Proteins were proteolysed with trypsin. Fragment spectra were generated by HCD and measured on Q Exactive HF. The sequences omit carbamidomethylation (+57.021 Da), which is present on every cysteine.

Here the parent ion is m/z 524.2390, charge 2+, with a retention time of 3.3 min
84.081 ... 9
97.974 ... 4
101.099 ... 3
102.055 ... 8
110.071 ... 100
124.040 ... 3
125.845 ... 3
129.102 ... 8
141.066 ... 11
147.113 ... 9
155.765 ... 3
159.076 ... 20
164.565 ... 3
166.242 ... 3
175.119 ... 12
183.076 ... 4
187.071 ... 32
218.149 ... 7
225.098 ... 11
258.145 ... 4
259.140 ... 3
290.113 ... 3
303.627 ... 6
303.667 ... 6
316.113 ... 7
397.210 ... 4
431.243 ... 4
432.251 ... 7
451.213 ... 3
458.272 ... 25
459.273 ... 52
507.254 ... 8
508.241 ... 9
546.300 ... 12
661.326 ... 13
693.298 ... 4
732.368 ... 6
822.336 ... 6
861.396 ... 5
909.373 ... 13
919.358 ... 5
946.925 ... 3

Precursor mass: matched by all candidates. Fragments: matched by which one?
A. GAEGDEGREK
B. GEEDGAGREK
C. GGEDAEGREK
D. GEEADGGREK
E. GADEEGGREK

D = GEEADGGREK. Matching the b and y ions to the spectrum gives 2 for A, 6 for B, 2 for C, 8 for D and 3 for E.

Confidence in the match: 0.99
Annotation: 147.113: y1; 432.251: y3; 546.300: y5; 661.326: y6; 732.368: y7; 861.396: y8; 187.071: b2; 316.113: b3; 129.102: y1-H2O; 258.145: y2-H2O; 159.076: a2; 84.081: Imm-K-NH3; 102.055: Imm-E